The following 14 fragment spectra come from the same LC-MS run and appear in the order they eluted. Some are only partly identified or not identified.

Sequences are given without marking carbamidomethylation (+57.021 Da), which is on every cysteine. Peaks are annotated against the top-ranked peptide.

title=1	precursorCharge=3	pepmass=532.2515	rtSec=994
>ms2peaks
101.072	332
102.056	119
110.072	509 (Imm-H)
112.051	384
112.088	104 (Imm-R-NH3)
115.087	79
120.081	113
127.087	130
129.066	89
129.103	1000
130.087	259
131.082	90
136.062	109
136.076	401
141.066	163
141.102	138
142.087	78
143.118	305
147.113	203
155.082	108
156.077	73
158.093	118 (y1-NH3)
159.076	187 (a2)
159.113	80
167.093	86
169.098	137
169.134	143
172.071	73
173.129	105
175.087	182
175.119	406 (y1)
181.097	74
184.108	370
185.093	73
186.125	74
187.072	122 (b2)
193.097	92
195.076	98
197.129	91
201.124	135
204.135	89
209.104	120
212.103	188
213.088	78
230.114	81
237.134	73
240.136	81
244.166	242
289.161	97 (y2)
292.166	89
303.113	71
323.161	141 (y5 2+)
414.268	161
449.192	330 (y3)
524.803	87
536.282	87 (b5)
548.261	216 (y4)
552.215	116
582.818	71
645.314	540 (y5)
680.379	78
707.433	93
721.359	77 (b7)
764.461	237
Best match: ADLVHANNDPVCNR (confident)
Monoisotopic mass: 1593.7318 Da
Share of listed intensity explained: 27%
Order not fixed by the main ion series: A1-D2, L3-H5, A6-N7, N8-D9

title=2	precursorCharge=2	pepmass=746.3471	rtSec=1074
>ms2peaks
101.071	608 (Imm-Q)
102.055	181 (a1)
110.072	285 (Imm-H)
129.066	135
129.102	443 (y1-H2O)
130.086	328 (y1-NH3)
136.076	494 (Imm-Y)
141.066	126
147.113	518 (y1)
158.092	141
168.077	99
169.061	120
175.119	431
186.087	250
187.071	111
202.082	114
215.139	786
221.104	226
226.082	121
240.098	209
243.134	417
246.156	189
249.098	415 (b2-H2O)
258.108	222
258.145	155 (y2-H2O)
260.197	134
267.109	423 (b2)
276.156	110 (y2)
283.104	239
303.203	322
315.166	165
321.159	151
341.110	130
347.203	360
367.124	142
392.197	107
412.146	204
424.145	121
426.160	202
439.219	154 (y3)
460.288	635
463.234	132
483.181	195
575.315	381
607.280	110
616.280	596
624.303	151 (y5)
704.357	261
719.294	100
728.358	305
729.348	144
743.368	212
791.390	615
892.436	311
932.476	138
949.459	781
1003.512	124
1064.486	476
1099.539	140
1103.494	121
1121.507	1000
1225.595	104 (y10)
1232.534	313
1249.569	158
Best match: EHCQSLINAYEK (probable)
Monoisotopic mass: 1490.6824 Da
Share of listed intensity explained: 25%
Order not fixed by the main ion series: E1-H2, C3-I7, N8-A9

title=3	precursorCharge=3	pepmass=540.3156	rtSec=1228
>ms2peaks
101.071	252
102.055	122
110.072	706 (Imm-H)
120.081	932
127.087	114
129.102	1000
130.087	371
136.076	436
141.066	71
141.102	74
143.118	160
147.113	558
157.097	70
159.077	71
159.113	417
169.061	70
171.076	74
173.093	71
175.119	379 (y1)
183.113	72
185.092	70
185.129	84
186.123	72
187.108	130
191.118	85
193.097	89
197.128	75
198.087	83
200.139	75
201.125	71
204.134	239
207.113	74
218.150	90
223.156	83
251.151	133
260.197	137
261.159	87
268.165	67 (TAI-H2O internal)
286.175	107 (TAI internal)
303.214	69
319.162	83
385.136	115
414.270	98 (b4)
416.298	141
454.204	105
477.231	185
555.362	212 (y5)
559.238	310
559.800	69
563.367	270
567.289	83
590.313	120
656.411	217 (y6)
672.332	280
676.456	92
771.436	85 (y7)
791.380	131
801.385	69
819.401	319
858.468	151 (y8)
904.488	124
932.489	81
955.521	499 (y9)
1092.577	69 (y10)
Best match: KTAILHPSDTPLVAR (probable)
Monoisotopic mass: 1617.9202 Da
Share of listed intensity explained: 22%
Order not fixed by the main ion series: K1-I4, P11-A14
Likely also present: TSQHIYAQVLSADGK (3+), giving y1 147.113, y2 204.134, y3 319.162, b4 454.204, y5 477.231, b5 567.289, y6 590.313, b7 801.385

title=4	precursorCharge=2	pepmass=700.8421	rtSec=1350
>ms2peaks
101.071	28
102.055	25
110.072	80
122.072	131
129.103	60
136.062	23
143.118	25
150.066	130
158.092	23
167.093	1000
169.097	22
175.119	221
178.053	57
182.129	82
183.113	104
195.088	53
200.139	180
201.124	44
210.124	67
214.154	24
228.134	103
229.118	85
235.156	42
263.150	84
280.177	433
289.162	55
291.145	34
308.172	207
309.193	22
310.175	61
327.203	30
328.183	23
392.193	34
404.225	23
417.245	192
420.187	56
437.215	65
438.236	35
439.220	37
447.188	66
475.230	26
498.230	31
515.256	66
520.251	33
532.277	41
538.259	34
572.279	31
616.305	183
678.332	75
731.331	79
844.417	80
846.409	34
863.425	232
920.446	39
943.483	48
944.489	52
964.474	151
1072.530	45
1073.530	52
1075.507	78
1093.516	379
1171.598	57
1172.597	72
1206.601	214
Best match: unidentified
Some peaks fit a peptide that may have been co-isolated: QVVEVIDTPENR (2+), giving y1 175.119, b2 228.134, y2 289.162, b3 327.203, y4 515.256, y5 616.305, y6 731.331, y7 844.417, y8 943.483, y9 1072.530, y10 1171.598

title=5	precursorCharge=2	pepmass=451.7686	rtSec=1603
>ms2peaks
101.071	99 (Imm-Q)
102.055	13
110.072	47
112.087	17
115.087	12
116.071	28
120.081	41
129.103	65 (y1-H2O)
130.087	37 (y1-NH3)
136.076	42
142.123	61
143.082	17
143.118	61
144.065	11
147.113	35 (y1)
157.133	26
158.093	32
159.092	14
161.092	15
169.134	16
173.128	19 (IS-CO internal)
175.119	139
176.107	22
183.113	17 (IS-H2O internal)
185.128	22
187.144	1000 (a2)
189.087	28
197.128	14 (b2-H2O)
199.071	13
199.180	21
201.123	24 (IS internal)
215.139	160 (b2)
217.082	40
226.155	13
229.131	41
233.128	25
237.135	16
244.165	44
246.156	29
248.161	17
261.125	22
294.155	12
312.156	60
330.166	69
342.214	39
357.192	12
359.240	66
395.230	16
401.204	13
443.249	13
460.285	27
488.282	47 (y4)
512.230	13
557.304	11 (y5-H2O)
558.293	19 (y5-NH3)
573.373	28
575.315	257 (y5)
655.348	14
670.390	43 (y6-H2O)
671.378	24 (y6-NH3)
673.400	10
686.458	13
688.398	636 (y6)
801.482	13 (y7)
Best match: TIISNVQK (probable)
Monoisotopic mass: 901.5233 Da
Share of listed intensity explained: 65%
Order not fixed by the main ion series: N5-Q7

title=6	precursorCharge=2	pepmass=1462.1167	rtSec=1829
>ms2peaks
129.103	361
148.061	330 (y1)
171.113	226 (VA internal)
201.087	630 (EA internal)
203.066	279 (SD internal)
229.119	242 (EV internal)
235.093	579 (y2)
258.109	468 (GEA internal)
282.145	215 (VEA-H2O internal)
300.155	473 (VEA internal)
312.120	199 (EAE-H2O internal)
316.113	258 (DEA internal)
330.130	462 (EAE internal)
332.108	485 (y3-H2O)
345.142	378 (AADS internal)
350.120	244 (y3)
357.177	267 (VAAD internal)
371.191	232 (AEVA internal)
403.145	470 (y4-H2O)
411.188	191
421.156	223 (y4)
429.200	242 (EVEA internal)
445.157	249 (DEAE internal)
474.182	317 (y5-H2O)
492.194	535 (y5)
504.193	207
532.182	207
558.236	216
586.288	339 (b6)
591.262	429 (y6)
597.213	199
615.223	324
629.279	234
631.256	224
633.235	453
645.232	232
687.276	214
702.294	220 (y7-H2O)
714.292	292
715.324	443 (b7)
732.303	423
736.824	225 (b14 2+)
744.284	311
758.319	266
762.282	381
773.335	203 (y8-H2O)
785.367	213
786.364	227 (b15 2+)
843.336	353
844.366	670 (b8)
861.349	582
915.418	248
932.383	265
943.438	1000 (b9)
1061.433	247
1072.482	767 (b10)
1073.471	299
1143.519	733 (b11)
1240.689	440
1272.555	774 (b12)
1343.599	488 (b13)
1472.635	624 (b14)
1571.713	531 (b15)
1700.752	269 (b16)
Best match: AKGEAEEEVEAEAEVETSDEAEVAADSE (confident)
Monoisotopic mass: 2922.2262 Da
Share of listed intensity explained: 68%
Order not fixed by the main ion series: A1-E6, T17-E22

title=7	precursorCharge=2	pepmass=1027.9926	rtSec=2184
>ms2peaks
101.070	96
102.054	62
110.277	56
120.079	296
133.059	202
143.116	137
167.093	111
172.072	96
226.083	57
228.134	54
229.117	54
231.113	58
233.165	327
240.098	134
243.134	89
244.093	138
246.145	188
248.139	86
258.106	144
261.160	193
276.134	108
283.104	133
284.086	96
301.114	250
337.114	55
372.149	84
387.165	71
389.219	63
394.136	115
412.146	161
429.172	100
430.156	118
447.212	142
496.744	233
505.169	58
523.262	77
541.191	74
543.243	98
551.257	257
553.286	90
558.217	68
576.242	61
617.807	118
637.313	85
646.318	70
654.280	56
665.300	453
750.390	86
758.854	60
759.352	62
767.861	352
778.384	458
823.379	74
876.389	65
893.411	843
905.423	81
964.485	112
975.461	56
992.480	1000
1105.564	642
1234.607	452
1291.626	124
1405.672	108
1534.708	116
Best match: no confident match

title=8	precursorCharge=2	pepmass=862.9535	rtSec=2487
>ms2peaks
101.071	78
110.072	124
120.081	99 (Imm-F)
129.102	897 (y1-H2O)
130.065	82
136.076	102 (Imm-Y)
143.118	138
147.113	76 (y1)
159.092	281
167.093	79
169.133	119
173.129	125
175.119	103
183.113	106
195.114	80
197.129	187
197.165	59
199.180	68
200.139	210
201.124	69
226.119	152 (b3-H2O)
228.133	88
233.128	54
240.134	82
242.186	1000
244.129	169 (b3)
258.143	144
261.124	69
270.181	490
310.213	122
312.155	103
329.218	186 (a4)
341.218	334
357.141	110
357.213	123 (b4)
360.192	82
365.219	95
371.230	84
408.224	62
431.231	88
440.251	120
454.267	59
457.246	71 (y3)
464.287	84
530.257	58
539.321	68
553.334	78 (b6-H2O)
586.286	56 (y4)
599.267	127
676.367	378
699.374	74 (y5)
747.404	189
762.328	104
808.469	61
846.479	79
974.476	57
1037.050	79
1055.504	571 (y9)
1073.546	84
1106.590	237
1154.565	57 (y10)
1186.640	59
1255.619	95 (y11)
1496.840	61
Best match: VSGLITVPGSDLEYFK (probable)
Monoisotopic mass: 1723.9033 Da
Share of listed intensity explained: 29%
Order not fixed by the main ion series: V1-G3, P8-D11, Y14-F15

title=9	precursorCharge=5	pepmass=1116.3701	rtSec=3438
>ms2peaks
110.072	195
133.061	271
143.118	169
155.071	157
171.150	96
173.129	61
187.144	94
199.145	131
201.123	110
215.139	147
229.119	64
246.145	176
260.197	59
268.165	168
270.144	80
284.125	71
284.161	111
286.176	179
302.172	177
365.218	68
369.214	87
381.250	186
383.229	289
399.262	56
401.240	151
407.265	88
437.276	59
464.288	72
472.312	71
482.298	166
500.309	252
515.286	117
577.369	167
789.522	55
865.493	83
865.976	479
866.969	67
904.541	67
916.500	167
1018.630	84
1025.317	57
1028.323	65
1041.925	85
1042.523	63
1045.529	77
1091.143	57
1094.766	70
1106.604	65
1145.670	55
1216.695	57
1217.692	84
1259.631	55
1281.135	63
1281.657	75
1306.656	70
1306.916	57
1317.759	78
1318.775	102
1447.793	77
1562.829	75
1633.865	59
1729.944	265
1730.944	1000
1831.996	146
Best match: no confident match

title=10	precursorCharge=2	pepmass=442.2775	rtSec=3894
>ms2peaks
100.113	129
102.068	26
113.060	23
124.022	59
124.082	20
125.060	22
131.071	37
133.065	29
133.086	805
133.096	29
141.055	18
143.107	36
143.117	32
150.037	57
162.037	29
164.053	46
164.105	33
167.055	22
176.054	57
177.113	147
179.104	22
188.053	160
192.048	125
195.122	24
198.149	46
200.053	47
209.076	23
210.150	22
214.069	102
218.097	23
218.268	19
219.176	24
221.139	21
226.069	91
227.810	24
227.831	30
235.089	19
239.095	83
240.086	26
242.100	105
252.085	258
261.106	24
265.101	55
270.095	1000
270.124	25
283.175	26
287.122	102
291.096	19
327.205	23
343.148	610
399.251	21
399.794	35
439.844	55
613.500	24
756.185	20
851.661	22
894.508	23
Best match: unidentified

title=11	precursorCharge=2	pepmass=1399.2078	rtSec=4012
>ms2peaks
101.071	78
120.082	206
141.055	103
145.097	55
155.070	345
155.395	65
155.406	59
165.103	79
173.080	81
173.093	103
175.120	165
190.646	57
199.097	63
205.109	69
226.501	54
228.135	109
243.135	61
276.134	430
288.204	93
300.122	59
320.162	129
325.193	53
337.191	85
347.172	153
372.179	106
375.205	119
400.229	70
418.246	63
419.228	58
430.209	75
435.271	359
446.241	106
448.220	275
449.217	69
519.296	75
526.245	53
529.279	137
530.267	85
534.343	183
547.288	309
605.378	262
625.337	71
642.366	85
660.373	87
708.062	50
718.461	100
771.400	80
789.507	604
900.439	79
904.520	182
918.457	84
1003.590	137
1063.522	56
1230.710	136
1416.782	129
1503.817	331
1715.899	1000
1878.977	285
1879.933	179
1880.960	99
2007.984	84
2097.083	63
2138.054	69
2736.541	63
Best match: no confident match

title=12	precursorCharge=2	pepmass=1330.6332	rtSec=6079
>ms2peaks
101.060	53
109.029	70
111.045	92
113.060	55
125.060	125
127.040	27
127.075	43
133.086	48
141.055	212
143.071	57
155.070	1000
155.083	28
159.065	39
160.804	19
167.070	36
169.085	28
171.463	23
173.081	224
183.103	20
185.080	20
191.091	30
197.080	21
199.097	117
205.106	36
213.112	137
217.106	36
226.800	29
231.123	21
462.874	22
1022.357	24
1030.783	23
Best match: none found

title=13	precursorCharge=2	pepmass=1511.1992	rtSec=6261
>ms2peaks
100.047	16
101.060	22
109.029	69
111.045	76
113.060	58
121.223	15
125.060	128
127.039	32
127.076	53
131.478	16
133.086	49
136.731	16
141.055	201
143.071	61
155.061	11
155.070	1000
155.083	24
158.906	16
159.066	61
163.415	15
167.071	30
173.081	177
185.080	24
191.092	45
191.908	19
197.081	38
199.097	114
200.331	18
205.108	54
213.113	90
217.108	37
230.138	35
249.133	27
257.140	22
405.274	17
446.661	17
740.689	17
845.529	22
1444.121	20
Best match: unidentified

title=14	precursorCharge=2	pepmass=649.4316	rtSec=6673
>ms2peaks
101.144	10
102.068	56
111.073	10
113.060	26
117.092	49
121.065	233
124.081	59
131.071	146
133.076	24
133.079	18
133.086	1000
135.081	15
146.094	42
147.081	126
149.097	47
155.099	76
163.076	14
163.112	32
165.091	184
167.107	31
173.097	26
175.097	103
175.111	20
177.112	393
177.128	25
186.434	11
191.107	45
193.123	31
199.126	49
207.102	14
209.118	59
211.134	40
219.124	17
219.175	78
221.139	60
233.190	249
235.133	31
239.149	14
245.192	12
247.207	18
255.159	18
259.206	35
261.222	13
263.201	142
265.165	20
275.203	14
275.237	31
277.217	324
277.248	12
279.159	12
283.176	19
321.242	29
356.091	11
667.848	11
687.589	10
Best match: no peptide assigned

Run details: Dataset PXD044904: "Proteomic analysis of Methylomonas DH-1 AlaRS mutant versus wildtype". Species sampled: Methylomonas sp. The study asks why a single-point mutation (L219M) in alanyl-tRNA synthetase raises lactate tolerance in the methanotroph Methylomonas sp. DH-1. Whole-cell proteomes of strains carrying wild-type AlaRS or AlaRS L219M were compared under normal growth and lactate stress. The sample: strain: DH-1; material: cells; medium: nitrate mineral salts medium with 20% methane. Cleavage enzyme: trypsin. The instrument in this experiment was Q Exactive Plus; ions were fragmented by HCD.